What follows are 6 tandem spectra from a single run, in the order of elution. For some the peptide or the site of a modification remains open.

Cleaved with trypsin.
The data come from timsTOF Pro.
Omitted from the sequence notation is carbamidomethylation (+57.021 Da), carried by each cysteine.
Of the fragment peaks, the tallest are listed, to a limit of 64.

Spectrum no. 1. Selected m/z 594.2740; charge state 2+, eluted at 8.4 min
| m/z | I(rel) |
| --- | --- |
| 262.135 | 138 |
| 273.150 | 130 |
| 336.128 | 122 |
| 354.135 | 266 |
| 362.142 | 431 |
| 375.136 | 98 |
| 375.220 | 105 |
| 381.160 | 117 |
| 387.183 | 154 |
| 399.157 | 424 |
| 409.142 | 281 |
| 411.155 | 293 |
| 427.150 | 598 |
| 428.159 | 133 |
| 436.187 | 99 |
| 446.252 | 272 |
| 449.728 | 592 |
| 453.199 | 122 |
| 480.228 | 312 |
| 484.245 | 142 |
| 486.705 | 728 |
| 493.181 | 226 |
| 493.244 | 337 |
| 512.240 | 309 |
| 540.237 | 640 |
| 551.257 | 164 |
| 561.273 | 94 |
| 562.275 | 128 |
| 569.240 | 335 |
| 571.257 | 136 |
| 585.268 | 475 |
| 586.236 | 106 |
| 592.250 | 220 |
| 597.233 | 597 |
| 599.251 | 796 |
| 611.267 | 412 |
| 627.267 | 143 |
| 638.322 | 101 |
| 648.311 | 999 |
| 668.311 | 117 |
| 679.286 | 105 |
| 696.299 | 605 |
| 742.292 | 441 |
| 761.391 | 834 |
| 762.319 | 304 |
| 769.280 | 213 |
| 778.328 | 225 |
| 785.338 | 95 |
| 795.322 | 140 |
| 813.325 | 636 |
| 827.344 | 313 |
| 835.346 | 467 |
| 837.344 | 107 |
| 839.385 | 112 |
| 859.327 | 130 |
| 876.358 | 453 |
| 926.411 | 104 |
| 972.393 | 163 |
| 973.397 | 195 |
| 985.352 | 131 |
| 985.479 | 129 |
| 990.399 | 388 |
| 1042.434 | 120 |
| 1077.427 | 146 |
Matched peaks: 262.135 (y2 +N(+0.98)K), 375.220 (y3 +L), 446.252 (y4 +A), 561.273 (y5 +D), 648.311 (y6 +S), 761.391 (y7 +L), 449.728 (y8(2+) +H), 985.479 (y9 +S), 493.244 (y9(2+)), 427.150 (b4), 540.237 (b5 +L), 627.267 (b6 +S), 742.292 (b7 +D), 813.325 (b8 +A), 926.411 (b9 +L), 484.245 (y9-18(2+)), 409.142 (b4-18), 795.322 (b8-18), 399.157 (a4), 512.240 (a5), 585.268 (p-18(2+)), 387.183 (LSDA internal), 453.199 (DSHL internal)
Possible identities:
#1 SDSHLSDALN(+0.98)K	high
Intensity explained: 44% | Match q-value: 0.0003

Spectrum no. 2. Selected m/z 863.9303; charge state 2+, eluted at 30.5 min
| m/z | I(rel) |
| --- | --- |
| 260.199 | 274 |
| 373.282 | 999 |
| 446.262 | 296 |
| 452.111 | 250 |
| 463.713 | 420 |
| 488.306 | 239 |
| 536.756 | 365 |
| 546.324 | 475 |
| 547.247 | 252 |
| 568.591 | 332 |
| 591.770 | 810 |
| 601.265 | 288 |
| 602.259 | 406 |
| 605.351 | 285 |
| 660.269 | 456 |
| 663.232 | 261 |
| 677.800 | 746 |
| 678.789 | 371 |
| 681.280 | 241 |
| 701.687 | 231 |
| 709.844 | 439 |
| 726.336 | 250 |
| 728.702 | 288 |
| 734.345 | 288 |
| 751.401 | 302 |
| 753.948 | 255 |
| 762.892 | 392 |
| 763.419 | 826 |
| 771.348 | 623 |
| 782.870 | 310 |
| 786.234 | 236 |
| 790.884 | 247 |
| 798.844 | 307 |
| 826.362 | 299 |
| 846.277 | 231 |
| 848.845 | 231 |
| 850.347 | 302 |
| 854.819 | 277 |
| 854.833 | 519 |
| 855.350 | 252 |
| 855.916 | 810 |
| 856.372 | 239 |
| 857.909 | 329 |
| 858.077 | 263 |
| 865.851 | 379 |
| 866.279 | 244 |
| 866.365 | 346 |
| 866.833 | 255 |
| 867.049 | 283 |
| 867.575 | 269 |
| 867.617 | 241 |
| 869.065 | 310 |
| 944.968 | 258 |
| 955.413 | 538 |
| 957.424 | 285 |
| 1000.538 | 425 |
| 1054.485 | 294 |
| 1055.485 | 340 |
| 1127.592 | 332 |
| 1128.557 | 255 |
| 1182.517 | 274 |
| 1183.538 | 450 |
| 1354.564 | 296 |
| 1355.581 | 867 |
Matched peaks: 260.199 (y2 +LK), 373.282 (y3 +L), 488.306 (y4 +D), 601.265 (b5), 955.413 (b8 +PQE), 1054.485 (b9 +V), 591.770 (b10(2+) +Q), 677.800 (b12(2+) +GD), 734.345 (b13(2+) +L), 790.884 (b14(2+) +L), 1055.485 (b9 iso1)
Possible identities:
#1 SDNQRPQEVQGDLLK	high
Intensity explained: 22% | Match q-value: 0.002

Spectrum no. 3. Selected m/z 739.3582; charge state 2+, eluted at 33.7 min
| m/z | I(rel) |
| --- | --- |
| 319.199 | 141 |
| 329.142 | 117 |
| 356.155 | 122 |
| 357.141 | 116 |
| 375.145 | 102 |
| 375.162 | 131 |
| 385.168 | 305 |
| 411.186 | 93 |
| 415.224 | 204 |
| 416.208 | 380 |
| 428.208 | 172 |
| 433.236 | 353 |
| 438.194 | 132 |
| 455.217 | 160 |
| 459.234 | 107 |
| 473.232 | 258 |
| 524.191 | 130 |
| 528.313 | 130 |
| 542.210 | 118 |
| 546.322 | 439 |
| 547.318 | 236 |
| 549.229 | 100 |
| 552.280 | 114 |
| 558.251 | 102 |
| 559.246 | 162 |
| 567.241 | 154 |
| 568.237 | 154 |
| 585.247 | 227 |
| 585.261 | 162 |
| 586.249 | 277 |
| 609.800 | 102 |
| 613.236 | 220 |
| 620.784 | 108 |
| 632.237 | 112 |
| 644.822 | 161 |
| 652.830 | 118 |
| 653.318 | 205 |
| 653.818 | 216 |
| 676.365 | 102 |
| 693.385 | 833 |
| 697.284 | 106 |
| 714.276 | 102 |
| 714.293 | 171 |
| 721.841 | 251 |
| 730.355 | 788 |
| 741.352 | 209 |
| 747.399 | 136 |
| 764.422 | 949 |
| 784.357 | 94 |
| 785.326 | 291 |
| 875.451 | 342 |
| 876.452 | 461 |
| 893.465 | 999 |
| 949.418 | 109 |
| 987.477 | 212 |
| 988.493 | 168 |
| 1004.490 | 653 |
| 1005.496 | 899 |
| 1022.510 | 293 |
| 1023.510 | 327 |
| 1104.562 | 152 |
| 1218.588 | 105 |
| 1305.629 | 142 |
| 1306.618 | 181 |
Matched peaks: none made
Possible identities: not identified

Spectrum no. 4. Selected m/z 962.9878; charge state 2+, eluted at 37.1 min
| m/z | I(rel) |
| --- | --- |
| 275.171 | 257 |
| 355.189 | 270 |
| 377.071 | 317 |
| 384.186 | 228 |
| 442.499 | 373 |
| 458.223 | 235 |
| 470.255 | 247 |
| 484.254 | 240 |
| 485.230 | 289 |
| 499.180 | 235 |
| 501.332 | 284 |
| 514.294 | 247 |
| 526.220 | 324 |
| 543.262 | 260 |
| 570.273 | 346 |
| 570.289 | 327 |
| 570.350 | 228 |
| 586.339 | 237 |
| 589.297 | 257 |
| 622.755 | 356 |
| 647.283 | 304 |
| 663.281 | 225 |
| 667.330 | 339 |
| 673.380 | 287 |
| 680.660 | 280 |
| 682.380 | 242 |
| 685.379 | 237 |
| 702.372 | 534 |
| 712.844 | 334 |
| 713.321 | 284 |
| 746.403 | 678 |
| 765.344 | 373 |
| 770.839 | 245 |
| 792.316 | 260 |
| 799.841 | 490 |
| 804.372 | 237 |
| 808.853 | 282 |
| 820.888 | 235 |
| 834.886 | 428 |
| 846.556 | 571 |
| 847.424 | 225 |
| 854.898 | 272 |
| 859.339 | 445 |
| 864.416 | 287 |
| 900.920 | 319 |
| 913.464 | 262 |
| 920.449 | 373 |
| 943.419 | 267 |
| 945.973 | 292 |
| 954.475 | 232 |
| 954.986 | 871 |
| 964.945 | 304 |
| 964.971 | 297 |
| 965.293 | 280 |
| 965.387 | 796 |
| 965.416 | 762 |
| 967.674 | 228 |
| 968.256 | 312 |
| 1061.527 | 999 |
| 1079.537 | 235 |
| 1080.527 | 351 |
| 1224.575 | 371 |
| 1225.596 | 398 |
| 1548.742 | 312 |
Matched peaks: 275.171 (y3 +AGK), 501.332 (y5 +LI), 1061.527 (y10), 913.464 (y17(2+)), 1079.537 (b10), 570.289 (b6-18), 847.424 (b8-17), 954.475 (p-17(2+))
Possible identities:
#1 VVSQSSIYSQTEN(+0.98)LIAGK	very low

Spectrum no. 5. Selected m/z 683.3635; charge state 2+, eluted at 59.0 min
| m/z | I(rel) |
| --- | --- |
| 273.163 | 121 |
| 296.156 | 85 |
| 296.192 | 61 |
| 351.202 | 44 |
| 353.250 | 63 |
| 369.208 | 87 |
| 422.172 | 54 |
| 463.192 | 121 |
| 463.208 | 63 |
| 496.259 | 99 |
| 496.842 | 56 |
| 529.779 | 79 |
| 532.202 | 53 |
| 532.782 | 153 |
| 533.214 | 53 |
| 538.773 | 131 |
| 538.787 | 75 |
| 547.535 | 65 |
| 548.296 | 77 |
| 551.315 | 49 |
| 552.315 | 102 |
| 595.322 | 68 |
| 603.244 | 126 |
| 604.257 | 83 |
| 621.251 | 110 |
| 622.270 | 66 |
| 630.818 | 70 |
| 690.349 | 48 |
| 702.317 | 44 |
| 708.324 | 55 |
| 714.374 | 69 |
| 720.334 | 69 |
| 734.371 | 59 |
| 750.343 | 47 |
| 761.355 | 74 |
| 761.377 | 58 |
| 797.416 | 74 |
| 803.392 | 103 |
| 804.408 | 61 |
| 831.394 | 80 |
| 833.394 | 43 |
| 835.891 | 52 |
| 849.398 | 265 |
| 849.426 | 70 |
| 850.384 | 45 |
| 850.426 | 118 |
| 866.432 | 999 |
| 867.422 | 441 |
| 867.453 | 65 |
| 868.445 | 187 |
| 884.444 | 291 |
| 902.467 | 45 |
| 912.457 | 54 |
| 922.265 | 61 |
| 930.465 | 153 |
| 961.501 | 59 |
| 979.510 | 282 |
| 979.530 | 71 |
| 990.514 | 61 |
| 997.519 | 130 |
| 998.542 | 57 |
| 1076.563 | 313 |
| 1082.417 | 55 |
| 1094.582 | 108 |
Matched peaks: 551.315 (y5), 714.374 (y6 +Y), 797.416 (y7 +T(-18.01)), 884.444 (y8 +S), 997.519 (y9 +L), 1094.582 (y10 +P), 369.208 (b4), 866.432 (y8-18), 867.422 (y8-17), 979.530 (y9-18), 1076.563 (y10-18), 538.787 (y10-18(2+)), 595.322 (y11-18(2+)), 351.202 (b4-18)
Possible identities:
#1 TGLPLST(-18.01)YFSAVK	medium
#2 TGLPLS(-18.01)TYFSAVK	very low
The site of the modification is ambiguous.

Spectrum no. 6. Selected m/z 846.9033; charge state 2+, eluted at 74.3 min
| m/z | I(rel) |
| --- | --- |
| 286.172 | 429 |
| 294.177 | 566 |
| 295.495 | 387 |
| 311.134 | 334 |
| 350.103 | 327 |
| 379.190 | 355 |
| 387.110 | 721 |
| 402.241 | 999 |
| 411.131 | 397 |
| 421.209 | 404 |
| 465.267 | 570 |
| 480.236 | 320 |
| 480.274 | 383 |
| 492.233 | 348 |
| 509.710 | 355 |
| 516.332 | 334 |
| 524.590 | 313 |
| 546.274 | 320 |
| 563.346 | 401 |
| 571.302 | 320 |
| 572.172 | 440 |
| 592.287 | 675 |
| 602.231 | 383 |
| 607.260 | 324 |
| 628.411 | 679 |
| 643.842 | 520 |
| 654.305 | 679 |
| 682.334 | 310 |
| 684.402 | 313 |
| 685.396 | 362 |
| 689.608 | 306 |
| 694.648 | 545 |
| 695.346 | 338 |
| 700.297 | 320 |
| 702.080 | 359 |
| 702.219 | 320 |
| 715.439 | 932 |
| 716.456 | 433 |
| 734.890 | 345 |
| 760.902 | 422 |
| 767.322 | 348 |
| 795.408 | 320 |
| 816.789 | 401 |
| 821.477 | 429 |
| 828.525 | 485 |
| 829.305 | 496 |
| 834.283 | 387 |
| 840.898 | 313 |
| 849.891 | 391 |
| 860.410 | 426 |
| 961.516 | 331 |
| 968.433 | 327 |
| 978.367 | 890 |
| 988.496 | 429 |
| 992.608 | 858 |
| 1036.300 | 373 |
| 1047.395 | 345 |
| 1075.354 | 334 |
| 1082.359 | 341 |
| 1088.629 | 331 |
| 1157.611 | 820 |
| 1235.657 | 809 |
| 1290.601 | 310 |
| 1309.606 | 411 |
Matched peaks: none made
Possible identities: no confident match